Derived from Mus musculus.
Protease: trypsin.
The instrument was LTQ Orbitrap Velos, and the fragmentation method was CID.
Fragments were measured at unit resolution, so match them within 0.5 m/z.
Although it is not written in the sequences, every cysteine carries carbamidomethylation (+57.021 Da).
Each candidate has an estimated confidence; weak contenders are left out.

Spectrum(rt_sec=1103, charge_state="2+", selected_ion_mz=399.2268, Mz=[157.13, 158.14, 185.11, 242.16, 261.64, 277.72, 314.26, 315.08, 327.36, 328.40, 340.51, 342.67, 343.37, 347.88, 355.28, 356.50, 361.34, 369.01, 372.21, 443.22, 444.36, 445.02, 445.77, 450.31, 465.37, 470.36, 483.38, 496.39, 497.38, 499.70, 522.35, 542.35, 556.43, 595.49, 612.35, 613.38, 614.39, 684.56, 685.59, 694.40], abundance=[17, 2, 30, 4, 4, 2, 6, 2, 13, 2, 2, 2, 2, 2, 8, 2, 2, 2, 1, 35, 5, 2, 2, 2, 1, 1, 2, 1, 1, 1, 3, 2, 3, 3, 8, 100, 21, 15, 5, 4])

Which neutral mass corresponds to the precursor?
Subtract 1.00728 from the m/z and multiply the result by 2: 796.439 Da.

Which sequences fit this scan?
* LAGIEER[+10.0083], probability 99%

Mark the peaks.
- 157.13: a2
- 185.11: y1 or b2
- 242.16: b3
- 314.26: y2
- 327.36: a4
- 342.67: y6++
- 355.28: b4
- 443.22: y3
- 444.36: y3 13C
- 556.43: y4
- 613.38: y5
- 614.39: y5 13C
- 684.56: y6
- 685.59: y6 13C

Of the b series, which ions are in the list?
b3 and b4.

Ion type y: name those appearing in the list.
y2, y3, y4, y5 and y6.